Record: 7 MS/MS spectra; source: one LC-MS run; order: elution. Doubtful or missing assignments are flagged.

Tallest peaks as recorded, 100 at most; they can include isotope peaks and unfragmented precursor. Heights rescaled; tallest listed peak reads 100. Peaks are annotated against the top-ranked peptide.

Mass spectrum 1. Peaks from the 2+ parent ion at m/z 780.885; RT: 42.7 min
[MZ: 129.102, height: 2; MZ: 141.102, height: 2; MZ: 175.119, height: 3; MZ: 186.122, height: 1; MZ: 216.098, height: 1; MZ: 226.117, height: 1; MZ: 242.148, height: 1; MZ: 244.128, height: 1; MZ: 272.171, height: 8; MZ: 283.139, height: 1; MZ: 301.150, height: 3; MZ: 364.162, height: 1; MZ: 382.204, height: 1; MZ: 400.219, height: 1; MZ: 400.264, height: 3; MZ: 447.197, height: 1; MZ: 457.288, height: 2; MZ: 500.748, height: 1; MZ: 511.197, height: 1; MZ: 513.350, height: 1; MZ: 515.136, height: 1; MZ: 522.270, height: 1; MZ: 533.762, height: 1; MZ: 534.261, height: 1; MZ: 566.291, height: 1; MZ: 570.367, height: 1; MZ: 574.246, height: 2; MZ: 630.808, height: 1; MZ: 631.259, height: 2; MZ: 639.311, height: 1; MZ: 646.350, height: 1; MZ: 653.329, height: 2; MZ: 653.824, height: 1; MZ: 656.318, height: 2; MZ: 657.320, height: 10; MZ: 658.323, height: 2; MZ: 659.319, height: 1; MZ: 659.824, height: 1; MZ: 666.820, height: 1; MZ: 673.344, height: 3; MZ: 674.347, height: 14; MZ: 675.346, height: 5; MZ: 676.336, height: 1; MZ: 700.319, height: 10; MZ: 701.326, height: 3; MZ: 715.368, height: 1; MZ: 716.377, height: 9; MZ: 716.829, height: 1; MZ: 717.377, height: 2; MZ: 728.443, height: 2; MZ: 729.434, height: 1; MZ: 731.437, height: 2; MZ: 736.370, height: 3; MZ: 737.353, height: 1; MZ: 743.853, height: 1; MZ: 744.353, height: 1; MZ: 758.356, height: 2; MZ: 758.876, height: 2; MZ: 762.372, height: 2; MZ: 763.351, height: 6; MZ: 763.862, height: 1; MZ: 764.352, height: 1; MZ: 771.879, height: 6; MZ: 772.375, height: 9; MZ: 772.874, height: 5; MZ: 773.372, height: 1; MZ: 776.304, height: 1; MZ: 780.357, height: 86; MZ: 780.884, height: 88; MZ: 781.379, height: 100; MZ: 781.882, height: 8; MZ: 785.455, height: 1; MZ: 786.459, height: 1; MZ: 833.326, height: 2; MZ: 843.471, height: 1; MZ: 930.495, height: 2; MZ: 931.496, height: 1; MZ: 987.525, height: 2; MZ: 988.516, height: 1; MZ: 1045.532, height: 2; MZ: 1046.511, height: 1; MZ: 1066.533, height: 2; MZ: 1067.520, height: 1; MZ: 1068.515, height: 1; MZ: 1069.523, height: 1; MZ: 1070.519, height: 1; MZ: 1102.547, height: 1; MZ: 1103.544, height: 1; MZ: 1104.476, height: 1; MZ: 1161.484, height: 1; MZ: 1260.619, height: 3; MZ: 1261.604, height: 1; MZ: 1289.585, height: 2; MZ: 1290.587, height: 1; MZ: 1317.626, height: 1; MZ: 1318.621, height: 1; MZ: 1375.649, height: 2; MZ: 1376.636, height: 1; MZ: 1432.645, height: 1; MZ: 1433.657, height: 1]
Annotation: [(175.12, "y1"), (272.17, "y2"), (400.26, "y3"), (513.35, "y4"), (728.44, "y6"), (843.47, "y7"), (930.50, "y8"), (1045.53, "y9"), (1260.62, "y11"), (630.81, "y11++"), (1432.65, "y12"), (716.83, "y12++"), (301.15, "b2"), (631.26, "b5"), (833.33, "b7"), (1161.48, "b10"), (1289.59, "b11"), (283.14, "b2-H2O"), (1261.60, "a11"), (771.88, "p-H2O++"), (772.38, "p-NH3++"), (780.88, "p++"), (772.87, "p-NH3++ iso1"), (773.37, "p-NH3++ iso2"), (781.38, "p++ iso1"), (781.88, "p++ iso2"), (931.50, "y8 iso1"), (1290.59, "b11 iso1"), (1433.66, "y12 iso1")]
Leading candidate: KD[Carbamidomethyl]SQDSDNTIKPR
Estimated confidence: 60%
Next best: K[Carbamidomethyl]DSQDSDNTIKPR (confidence 10%)
The doubt is over which residue is modified.
Measured neutral mass: 1559.755 Da

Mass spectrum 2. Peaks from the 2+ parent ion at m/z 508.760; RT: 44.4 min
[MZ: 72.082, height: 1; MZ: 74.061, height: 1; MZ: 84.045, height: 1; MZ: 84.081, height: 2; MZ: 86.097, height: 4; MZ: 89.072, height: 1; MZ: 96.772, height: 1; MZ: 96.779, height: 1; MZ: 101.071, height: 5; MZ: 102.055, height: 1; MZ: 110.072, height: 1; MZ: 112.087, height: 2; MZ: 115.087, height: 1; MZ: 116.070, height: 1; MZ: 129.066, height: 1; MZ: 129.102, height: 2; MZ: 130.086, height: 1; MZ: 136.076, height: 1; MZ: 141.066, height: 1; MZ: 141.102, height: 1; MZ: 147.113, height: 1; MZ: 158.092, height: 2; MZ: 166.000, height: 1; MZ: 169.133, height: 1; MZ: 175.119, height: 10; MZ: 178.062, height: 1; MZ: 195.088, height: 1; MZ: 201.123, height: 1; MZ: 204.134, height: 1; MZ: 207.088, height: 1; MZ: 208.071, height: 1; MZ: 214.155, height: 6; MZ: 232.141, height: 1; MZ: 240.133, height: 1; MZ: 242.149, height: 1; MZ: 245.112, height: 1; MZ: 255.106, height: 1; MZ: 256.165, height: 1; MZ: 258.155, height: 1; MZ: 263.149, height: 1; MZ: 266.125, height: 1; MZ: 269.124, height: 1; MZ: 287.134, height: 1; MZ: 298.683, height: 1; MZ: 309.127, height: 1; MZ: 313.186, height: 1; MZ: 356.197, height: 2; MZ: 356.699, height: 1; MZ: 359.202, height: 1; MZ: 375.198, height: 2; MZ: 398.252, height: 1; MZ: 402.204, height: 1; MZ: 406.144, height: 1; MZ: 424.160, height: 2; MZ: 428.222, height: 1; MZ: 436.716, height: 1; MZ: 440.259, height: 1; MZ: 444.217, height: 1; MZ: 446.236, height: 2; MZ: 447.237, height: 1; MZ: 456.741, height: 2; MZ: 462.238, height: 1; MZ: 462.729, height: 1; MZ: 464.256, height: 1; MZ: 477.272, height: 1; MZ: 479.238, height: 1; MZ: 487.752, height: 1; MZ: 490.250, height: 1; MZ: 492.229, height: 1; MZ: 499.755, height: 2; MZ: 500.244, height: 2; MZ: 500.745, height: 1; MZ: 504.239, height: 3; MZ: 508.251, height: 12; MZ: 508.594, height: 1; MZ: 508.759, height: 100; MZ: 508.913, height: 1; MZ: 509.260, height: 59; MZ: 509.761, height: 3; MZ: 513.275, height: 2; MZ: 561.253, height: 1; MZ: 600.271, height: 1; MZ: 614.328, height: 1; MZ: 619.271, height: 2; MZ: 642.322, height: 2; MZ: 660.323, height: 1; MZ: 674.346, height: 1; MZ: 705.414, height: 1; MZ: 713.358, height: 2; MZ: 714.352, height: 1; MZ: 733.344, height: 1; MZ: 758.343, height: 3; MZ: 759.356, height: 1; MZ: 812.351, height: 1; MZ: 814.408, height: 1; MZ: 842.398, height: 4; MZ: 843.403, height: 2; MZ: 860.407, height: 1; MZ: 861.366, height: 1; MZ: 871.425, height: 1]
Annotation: [(175.12, "y1"), (375.20, "y3"), (504.24, "y4"), (619.27, "y5"), (129.07, "b1"), (242.15, "b2"), (398.25, "b3"), (513.28, "b4"), (642.32, "b5"), (713.36, "b6"), (842.40, "b7"), (158.09, "y1-NH3"), (287.13, "y2-NH3"), (758.34, "y6-NH3"), (871.43, "y7-NH3"), (101.07, "a1"), (214.16, "a2"), (614.33, "a5"), (814.41, "a7"), (499.76, "p-H2O++"), (500.24, "p-NH3++"), (508.76, "p++"), (84.05, "imm. E-H2O"), (86.10, "imm. L/I"), (102.06, "imm. E"), (112.09, "imm. R-NH3"), (500.75, "p-NH3++ iso1"), (509.26, "p++ iso1"), (509.76, "p++ iso2"), (843.40, "b7 iso1")]
Leading candidate: [Carbamidomethyl]-ALRDEAER
Estimated confidence: 80%
Next best: none
Measured neutral mass: 1015.505 Da

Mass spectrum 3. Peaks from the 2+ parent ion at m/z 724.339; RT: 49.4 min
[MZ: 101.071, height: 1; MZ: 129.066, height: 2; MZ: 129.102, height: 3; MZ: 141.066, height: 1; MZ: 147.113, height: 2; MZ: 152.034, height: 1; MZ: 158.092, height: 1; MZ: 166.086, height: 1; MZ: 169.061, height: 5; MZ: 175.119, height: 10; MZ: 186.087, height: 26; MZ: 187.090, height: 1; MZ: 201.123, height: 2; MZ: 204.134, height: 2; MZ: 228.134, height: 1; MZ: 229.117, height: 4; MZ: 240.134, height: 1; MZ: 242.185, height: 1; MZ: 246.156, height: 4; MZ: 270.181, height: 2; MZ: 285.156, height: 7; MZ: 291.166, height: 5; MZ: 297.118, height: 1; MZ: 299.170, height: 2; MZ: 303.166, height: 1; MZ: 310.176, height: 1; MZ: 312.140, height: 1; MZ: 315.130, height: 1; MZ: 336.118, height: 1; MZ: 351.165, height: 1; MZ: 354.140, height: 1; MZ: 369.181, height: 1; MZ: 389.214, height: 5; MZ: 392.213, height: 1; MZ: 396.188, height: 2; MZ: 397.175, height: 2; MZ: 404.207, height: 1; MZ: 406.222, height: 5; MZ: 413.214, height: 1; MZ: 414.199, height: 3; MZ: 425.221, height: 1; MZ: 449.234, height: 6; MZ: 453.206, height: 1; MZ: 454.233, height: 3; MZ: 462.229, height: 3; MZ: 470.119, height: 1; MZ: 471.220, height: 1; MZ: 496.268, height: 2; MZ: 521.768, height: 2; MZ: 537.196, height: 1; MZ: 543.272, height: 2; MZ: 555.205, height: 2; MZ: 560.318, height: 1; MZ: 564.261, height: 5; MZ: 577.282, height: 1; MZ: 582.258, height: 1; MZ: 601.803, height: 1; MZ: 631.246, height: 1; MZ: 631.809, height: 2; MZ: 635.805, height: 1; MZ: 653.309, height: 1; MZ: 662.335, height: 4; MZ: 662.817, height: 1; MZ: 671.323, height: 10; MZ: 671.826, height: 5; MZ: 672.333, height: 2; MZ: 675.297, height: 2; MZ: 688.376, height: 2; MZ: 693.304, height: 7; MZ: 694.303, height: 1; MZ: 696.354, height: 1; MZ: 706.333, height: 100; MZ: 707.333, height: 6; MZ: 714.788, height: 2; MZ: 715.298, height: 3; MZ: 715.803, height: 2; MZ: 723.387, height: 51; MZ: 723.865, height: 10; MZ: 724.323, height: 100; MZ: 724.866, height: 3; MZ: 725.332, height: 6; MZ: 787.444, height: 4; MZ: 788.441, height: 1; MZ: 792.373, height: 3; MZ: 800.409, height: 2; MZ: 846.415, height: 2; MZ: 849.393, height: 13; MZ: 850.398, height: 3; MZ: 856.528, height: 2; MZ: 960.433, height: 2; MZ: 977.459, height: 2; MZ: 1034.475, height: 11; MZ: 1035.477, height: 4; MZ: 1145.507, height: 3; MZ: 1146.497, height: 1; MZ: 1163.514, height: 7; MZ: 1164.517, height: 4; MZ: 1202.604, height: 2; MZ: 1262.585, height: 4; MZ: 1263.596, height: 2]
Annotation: no ion series assigned
Leading candidate: no reliable match
Measured neutral mass: 1446.663 Da

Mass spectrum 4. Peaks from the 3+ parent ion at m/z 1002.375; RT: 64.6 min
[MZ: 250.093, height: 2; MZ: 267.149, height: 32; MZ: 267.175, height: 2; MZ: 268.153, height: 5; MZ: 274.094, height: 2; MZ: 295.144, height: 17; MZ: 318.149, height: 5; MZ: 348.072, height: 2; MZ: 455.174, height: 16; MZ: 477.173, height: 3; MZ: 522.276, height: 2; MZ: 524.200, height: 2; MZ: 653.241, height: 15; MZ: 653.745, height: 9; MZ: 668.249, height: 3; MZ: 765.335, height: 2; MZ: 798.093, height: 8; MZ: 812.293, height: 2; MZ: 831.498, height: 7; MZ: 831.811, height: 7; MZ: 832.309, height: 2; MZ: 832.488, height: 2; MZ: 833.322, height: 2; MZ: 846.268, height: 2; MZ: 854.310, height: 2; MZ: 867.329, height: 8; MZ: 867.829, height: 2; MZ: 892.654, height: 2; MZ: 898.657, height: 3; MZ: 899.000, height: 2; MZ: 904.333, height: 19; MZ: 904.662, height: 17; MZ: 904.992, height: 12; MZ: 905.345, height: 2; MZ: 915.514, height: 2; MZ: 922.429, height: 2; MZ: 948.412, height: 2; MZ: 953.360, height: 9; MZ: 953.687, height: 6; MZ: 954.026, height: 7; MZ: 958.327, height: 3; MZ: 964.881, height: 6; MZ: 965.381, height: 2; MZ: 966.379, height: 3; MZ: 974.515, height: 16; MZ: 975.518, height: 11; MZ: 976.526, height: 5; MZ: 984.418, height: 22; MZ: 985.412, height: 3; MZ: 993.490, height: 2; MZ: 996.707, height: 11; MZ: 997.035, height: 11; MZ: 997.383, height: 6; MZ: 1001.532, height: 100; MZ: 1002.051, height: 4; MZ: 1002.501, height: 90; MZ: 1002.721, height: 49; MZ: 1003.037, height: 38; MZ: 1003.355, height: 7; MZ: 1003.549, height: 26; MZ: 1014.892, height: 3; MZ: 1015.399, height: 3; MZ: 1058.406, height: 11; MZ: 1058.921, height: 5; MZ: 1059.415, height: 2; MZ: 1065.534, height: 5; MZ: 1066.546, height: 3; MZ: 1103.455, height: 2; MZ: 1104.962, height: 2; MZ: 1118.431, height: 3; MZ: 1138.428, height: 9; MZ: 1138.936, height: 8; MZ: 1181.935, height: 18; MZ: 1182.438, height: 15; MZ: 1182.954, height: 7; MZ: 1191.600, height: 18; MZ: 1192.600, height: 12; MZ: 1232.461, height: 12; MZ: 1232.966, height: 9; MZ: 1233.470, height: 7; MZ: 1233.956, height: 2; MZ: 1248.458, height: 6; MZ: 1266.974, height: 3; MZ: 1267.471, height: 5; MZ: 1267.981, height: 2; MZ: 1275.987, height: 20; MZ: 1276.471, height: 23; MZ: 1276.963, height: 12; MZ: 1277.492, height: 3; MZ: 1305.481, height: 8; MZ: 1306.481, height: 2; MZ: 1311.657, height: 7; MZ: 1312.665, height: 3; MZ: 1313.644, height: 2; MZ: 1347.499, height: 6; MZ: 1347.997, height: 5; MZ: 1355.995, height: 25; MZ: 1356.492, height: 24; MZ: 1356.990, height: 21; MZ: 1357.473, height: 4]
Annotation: [(524.20, "y4"), (668.25, "y6"), (854.31, "y8"), (1305.48, "y11"), (653.24, "y11++"), (831.81, "y14++"), (867.33, "y15++"), (1014.89, "y18++"), (1058.41, "y19++"), (1138.43, "y20++"), (1181.94, "y21++"), (1232.46, "y22++"), (1275.99, "y23++"), (1356.00, "y24++"), (904.33, "y24+++"), (953.36, "y25+++"), (295.14, "b2"), (455.17, "b3"), (1266.97, "y23-H2O++"), (1347.50, "y24-NH3++"), (267.15, "a2"), (996.71, "p-NH3+++"), (268.15, "a2 iso1"), (653.75, "y11++ iso1"), (832.31, "y14++ iso1"), (867.83, "y15++ iso1"), (904.66, "y24+++ iso1"), (904.99, "y24+++ iso2"), (953.69, "y25+++ iso1"), (954.03, "y25+++ iso2"), (997.04, "p-NH3+++ iso1"), (1015.40, "y18++ iso1"), (1138.94, "y20++ iso1"), (1182.44, "y21++ iso1"), (1232.97, "y22++ iso1"), (1233.47, "y22++ iso2"), (1267.47, "y23-H2O++ iso1"), (1267.98, "y23-H2O++ iso2"), (1306.48, "y11 iso1"), (1348.00, "y24-NH3++ iso1"), (1356.49, "y24++ iso1"), (1356.99, "y24++ iso2")]
Leading candidate: FFC[Carbamidomethyl]STSC[Carbamidomethyl]STGHANNEPC[Carbamidomethyl]H[Carbamidomethyl]GEGSC[Carbamidomethyl]GC[Carbamidomethyl]K
Estimated confidence: 65%
Next best: FFC[Carbamidomethyl]STSC[Carbamidomethyl]STGHANNEPC[Carbamidomethyl]HGE[Carbamidomethyl]GSC[Carbamidomethyl]GC[Carbamidomethyl]K (confidence 10%)
The doubt is over which residue is modified.
Measured neutral mass: 3004.103 Da

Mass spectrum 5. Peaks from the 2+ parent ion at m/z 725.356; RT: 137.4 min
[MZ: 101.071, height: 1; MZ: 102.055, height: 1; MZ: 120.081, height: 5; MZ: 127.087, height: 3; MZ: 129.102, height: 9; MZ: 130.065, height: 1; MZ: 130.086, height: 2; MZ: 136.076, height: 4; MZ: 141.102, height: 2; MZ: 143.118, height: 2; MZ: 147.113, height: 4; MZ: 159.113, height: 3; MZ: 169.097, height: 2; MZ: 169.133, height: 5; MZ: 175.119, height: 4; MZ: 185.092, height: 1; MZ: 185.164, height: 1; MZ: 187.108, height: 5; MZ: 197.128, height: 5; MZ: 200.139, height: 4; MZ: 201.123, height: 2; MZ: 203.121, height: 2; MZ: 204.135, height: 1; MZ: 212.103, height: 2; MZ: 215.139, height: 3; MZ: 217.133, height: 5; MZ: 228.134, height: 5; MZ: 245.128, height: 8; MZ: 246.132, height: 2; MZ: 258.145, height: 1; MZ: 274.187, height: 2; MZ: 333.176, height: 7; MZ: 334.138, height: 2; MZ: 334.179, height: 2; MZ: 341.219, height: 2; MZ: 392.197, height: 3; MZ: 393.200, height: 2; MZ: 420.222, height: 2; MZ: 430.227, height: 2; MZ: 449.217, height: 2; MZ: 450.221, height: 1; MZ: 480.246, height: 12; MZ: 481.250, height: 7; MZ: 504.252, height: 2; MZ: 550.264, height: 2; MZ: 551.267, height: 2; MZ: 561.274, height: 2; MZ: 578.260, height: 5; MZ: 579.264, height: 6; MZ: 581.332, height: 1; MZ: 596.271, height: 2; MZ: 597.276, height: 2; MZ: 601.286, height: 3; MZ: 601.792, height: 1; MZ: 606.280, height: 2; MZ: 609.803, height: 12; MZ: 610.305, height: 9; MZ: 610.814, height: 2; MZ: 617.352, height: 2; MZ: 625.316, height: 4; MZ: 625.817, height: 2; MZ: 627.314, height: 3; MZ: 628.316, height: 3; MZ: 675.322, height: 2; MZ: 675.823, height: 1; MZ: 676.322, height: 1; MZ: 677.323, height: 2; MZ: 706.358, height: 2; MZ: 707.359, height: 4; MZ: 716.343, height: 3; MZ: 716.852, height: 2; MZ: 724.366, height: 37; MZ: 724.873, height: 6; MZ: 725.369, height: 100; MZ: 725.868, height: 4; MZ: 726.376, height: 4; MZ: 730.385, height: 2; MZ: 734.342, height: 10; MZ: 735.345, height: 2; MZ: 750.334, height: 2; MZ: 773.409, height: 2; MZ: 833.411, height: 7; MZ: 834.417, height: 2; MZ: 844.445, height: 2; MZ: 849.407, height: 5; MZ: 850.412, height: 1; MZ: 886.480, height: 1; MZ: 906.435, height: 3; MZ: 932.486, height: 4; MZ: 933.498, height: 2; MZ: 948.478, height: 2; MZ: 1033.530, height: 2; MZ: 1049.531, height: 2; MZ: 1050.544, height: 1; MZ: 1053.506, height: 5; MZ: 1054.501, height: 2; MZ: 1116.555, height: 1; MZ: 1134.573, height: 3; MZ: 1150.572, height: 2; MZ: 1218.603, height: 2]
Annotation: [(175.12, "y1"), (617.35, "y5"), (906.44, "y8"), (1053.51, "y9"), (625.32, "y11++"), (1134.57, "y10-H2O"), (716.34, "p-H2O++"), (102.06, "imm. E"), (120.08, "imm. F"), (625.82, "y11++ iso1"), (1054.50, "y9 iso1")]
Leading candidate: AEPVFSSDTPMIR
Estimated confidence: 90%
Next best: none
Matched intensity: 8%
Measured neutral mass: 1448.697 Da

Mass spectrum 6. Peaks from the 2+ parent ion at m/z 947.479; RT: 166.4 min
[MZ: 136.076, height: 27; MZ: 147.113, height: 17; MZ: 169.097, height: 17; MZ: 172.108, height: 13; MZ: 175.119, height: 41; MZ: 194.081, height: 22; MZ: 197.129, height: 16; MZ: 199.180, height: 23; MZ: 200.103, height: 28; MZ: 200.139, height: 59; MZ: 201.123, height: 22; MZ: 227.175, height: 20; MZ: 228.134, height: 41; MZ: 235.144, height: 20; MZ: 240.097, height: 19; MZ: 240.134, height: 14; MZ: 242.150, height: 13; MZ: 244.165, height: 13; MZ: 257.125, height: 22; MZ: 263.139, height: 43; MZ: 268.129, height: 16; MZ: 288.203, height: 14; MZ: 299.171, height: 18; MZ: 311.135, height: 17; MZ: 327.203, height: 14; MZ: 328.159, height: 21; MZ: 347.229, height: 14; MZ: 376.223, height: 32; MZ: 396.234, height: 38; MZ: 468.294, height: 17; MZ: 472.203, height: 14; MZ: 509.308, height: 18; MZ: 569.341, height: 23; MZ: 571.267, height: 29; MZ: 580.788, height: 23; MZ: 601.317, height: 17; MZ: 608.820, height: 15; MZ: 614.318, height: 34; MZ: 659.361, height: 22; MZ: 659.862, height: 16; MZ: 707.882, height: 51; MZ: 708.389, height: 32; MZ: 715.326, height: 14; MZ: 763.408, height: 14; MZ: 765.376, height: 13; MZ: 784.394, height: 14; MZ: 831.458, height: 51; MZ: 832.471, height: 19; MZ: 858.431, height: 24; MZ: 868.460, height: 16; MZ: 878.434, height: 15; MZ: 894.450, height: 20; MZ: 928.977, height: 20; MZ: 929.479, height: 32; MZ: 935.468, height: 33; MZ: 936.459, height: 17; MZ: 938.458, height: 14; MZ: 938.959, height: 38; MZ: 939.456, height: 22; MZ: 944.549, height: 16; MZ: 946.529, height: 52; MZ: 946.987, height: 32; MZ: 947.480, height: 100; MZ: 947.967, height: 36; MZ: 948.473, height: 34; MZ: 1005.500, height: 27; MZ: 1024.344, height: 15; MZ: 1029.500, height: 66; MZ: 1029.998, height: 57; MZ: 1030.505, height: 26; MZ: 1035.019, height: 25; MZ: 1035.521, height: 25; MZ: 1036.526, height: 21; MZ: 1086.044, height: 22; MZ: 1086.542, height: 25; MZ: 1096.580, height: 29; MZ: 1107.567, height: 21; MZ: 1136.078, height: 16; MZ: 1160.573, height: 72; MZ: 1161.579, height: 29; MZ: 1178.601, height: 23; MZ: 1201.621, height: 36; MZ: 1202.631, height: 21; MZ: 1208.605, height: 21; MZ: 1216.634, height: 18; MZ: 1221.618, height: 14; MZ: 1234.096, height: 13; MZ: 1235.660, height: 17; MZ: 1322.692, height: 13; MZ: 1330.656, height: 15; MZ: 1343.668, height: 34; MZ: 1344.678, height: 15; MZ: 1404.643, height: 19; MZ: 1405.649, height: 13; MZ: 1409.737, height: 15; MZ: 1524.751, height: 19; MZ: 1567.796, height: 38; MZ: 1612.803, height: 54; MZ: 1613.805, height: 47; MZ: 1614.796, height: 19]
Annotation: [(175.12, "y1"), (288.20, "y2"), (1160.57, "y10"), (580.79, "y10++"), (1404.64, "y12"), (263.14, "b2"), (376.22, "b3"), (1096.58, "y10-CH4SO"), (1612.80, "y14-H2O"), (235.14, "a2"), (938.46, "p-NH3++"), (136.08, "imm. Y"), (938.96, "p-NH3++ iso1"), (939.46, "p-NH3++ iso2"), (1161.58, "y10 iso1"), (1405.65, "y12 iso1"), (1613.81, "y14-H2O iso1"), (1614.80, "y14-H2O iso2")]
Leading candidate: VYLLDEPM[Oxidation]SNLDAQLR via the M+1 peak
Estimated confidence: 95%
Next best: none
Matched intensity: 22%
Measured neutral mass: 1892.943 Da (M+1 peak)

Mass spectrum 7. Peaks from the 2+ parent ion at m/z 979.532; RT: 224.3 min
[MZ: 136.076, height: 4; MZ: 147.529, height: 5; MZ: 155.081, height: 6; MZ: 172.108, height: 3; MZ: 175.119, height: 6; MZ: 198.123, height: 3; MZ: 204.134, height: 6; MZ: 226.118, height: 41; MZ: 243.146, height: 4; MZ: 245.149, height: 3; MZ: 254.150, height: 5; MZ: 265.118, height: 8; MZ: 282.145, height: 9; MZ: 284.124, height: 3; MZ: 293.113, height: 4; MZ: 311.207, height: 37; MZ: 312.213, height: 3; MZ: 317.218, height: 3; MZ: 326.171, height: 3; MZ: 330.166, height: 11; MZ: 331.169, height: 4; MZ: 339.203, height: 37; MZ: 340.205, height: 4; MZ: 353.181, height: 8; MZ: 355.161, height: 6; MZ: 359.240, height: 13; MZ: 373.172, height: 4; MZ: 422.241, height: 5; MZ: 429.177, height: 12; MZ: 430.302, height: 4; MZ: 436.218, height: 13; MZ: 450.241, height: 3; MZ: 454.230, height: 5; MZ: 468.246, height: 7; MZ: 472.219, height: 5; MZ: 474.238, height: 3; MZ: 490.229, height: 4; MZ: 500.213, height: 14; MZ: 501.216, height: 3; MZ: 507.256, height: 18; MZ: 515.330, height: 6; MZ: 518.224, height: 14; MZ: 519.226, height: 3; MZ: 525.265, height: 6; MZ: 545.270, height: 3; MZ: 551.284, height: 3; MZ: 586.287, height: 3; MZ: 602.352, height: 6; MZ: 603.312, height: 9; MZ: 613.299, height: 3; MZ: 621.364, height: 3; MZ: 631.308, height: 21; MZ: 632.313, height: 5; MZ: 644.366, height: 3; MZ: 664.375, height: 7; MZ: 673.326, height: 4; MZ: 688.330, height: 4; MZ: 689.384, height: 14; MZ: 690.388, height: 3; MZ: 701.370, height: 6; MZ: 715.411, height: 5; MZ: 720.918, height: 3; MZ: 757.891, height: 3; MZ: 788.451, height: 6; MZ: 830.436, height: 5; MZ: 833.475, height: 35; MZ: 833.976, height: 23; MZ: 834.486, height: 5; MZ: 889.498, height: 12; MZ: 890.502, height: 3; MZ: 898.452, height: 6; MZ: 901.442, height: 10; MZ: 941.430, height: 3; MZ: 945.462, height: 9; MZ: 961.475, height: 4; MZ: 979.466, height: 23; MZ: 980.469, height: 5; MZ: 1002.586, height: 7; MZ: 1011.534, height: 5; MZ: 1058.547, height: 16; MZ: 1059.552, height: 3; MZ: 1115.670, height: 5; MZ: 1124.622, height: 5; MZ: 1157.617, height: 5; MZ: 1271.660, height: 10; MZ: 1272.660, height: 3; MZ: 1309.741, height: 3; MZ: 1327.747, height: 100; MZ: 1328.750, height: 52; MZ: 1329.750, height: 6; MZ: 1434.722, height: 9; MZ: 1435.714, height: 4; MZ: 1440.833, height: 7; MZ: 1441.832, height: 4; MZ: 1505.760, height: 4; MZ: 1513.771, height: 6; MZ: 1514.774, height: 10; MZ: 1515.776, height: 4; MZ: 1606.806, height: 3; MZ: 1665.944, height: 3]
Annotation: no ion series assigned
Leading candidate: unassigned
Measured neutral mass: 1957.049 Da

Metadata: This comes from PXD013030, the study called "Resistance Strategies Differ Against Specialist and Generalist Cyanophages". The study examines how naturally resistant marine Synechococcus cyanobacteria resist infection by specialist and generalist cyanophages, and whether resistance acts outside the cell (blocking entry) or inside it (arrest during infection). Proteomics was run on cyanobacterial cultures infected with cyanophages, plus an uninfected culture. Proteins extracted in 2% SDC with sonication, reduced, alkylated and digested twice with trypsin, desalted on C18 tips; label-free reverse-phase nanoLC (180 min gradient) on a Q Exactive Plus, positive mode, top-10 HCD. Recorded for this sample: organism: Synechococcus; treatment: cyanophage infection. Proteins were proteolysed with trypsin. Fragmentation | HCD.